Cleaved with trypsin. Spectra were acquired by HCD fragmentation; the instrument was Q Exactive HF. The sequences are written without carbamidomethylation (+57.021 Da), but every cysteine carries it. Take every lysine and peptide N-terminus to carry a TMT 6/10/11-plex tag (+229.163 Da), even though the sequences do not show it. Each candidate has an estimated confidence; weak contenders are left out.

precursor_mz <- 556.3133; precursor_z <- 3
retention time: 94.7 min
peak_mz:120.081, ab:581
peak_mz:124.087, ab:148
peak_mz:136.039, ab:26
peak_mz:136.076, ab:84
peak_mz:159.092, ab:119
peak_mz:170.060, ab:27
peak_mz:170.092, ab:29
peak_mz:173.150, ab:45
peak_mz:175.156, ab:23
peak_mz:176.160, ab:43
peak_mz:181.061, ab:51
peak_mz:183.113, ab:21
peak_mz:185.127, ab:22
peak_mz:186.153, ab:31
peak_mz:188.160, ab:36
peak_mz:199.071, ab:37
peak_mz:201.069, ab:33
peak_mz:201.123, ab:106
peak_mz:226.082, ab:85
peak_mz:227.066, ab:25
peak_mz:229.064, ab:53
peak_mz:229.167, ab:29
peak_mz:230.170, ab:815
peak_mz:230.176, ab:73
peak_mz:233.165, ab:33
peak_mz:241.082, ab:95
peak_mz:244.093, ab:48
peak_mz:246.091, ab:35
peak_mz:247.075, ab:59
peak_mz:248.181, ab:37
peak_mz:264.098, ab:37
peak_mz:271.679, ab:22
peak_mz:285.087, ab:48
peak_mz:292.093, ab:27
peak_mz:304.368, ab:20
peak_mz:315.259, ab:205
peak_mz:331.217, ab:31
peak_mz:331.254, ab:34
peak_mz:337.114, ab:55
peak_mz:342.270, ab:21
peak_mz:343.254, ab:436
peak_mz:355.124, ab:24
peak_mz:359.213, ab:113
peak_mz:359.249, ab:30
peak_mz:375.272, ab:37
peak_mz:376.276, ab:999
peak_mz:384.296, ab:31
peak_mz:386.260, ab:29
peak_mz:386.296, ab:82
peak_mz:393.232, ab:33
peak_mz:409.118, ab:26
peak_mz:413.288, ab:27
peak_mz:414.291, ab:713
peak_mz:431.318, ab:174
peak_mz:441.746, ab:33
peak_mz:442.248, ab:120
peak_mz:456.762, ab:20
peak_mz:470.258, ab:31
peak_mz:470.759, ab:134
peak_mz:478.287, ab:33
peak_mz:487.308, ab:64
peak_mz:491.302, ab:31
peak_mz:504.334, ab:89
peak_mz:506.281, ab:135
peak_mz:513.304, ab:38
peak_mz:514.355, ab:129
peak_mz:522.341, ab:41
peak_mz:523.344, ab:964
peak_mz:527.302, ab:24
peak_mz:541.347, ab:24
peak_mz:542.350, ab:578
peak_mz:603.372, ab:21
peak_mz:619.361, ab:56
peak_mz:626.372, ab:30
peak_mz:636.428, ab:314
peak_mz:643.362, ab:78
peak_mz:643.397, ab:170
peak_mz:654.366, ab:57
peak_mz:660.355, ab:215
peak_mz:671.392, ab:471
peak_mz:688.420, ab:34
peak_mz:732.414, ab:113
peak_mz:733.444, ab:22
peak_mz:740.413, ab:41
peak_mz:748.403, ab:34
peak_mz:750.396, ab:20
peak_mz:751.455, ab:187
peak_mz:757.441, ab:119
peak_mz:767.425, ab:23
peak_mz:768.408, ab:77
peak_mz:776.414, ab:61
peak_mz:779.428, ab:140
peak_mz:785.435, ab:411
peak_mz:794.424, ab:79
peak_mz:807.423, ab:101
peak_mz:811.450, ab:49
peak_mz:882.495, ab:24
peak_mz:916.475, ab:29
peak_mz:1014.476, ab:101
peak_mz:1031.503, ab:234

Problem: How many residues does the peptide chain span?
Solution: A total of 10 residues.

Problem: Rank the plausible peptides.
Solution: LAQENMDLFK
Confidence: confident

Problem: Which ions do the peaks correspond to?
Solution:
y1 376.276
y2 523.344
y3 636.428
y4 751.455
y5 882.495
y5^2 441.746
b1 343.254
b2 414.291
b3 542.350
b4 671.392
b5 785.435
b6 916.475
b7 1031.503
y1-NH3 359.249
y4-H2O 733.444
b4-NH3 654.366
b5-H2O 767.425
b5-NH3 768.408
b7-NH3 1014.476
a1 315.259
a2 386.296
a3 514.355
a4 643.397
a5 757.441
internal EN-H2O 226.082
internal EN 244.093
internal NM 246.091
internal MD 247.075
immonium F 120.081
intact tag 230.170

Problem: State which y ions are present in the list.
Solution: y1, y2, y3, y4 and y5.